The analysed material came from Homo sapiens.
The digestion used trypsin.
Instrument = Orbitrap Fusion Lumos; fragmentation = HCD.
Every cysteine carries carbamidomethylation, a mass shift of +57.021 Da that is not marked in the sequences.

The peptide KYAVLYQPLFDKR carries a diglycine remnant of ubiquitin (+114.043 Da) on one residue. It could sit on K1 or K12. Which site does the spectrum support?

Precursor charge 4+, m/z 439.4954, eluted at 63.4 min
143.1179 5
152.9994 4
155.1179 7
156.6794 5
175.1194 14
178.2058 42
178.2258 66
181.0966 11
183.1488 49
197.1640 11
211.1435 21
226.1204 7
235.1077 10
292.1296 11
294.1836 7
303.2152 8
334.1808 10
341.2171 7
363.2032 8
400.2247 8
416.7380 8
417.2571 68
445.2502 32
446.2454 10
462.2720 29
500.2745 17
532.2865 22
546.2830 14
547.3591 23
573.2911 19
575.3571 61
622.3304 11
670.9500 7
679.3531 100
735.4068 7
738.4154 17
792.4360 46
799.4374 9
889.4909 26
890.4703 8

Ion(s) y2 at 417.2571, b5 at 575.3571 and y4 at 679.3531: match for K12, no match for K1. K12 is the modified position, so the peptide reads KYAVLYQPLFDK[GG]R.

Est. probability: 0.99
Annotation: y4 at 679.3531, y2 at 417.2571, b5 at 575.3571, int(PL-CO) at 183.1488, y5 at 792.4360, y6²⁺ at 445.2502, b4 at 462.2720, y6 at 889.4909, a5 at 547.3591, y3 at 532.2865, int(PL) at 211.1435, b6 at 738.4154, y7-H2O²⁺ at 500.2745, y1 at 175.1194, int(YQ) at 292.1296, int(YA) at 235.1077, b3 at 363.2032, int(QP) at 226.1204